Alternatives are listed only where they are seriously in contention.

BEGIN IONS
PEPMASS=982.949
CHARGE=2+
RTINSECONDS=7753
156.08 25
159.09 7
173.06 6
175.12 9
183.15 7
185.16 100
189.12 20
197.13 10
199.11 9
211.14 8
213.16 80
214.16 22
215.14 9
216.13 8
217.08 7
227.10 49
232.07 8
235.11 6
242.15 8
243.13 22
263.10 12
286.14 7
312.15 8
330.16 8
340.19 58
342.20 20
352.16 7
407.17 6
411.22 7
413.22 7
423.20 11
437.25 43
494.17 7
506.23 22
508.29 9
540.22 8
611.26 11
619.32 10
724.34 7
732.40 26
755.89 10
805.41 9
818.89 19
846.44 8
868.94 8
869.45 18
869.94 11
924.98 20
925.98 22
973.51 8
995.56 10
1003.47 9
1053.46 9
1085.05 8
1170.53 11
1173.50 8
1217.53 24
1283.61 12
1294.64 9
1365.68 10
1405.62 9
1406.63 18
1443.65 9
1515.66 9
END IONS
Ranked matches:
1) VLESMGMDVHALC[Carbamidomethyl]AFDGL: very likely
Mods: carbamidomethylation on C13; Elemental formula: C84H133N21O27S3; Share of listed intensity explained: 32%; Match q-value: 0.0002; Protein: Adenine phosphoribosyltransferase (apt, Q5LNY7); Organism: Ruegeria pomeroyi; Order not fixed by the main ion series: V1-L2, S4-M5, G6-V9, H10-A11, A14-D16, G17-L18
Peak assignments: a2 (185.16) | y2 (189.12) | b2 (213.16) | y3-H2O (286.14) | int(LES-H2O) (312.15) | int(LES) (330.16) | b3 (342.20) | int(DVH) (352.16) | b4-H2O (411.22) | int(DVHA) (423.20) | y9 (1003.47) | b11 (1170.53) | b12 (1283.61) | y13 (1405.62) | b13 (1443.65)

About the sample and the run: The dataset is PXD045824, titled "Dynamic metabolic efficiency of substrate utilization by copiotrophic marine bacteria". Species listed for the study: Alteromonas macleodii and Ruegeria pomeroyi DSS-3. Sample conditions: strain: DSS-3; material: cells; medium: acetate. Enzyme used for proteolysis: trypsin. MS used: Orbitrap Fusion.